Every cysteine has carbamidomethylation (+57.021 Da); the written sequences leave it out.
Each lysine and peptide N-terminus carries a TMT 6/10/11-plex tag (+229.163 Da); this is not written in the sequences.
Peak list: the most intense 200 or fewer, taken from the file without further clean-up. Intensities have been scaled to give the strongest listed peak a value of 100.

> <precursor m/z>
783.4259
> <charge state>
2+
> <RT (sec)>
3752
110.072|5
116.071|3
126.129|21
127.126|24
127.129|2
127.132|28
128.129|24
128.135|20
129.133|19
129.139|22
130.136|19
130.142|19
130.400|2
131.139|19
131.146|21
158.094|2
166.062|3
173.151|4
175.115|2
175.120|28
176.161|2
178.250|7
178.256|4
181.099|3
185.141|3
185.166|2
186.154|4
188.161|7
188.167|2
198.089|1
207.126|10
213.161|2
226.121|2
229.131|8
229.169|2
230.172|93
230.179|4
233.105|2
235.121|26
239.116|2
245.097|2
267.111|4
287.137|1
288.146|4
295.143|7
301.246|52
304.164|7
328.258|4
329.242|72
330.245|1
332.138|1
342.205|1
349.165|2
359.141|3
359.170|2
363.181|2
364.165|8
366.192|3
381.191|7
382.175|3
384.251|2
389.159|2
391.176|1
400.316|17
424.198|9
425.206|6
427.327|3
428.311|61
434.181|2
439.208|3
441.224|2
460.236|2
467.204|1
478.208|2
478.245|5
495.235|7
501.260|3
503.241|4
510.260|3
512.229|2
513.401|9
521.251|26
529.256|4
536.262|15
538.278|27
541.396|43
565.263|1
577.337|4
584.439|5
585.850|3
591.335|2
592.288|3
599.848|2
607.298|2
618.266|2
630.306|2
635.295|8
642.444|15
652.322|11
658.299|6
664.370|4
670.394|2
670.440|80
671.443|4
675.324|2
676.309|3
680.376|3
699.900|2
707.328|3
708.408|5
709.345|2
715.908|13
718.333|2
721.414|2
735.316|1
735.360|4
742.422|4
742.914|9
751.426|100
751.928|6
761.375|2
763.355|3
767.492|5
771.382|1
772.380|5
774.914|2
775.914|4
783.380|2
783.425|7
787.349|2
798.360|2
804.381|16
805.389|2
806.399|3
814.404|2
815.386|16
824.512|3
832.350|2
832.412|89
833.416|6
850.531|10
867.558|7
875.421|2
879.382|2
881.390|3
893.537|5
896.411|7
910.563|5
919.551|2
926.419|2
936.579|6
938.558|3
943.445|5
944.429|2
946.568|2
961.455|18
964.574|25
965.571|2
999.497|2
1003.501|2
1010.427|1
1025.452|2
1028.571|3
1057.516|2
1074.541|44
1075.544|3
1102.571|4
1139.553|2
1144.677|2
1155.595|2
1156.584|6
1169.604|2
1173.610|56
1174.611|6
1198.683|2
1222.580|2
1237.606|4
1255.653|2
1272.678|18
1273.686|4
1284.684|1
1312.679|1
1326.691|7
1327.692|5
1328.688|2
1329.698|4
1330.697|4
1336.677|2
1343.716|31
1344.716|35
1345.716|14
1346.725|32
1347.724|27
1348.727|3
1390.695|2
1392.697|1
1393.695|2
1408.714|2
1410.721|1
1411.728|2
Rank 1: VVLEPM[Oxidation]NPHER
Probability correct: 99%
Formula: C65[13C]4H113N18[15N]O20S
Calculated monoisotopic mass: 1564.8235 Da
Bond coverage: 10 of 10
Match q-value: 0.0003
Taxon: Desulfitobacterium hafniense
Observed mass: 1564.837 Da
Interpreted peaks: 110.072 immonium H, 126.129 reporter, 127.126 reporter, 127.129 reporter, 127.132 reporter, 128.129 reporter, 128.135 reporter, 129.133 reporter, 129.139 reporter, 130.136 reporter, 130.142 reporter, 131.139 reporter, 131.146 reporter, 158.094 y1-NH3, 175.120 y1, 230.172 tag ion, 287.137 y2-NH3, 301.246 a1, 304.164 y2, 329.242 b1, 330.245 b1 iso1, 342.205 internal-VLE, 349.165 internal-NPH, 359.141 internal-PM[Oxidation]N, 364.165 internal-PHE, 391.176 y6-H2O(2+), 400.316 a2, 424.198 y3-NH3, 428.311 b2, 441.224 y3, 478.208 internal-NPHE, 513.401 a3, 521.251 y4-NH3, 538.278 y4, 541.396 b3, 635.295 y5-NH3, 642.444 a4, 652.322 y5, 670.440 b4, 671.443 b4 iso1, 735.360 y6-CH4SO, 751.426 precursor-CH4SO(2+), 751.928 precursor-CH4SO(2+) iso1, 767.492 b5, 774.914 precursor-NH3(2+), 783.425 precursor(2+), 832.412 y7-CH4SO, 833.416 y7-CH4SO iso1, 850.531 b6-CH4SO, 879.382 y7-NH3, 896.411 y7, 961.455 y8-CH4SO, 964.574 b7-CH4SO, 965.571 b7-CH4SO iso1, 1025.452 y8, 1028.571 b7, 1074.541 y9-CH4SO, 1075.544 y9-CH4SO iso1, 1173.610 y10-CH4SO, 1174.611 y10-CH4SO iso1, 1198.683 b9-CH4SO, 1237.606 y10

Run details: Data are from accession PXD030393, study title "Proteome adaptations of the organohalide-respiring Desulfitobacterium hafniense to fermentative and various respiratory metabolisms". The sample comes from Desulfitobacterium hafniense DCB-2. Sample conditions: strain: DCB-2; material: cells; extract: OFF-Gel peptide fraction; fraction: 05. Proteins were digested with trypsin. Spectra from Orbitrap Fusion Lumos, fragmentation method HCD.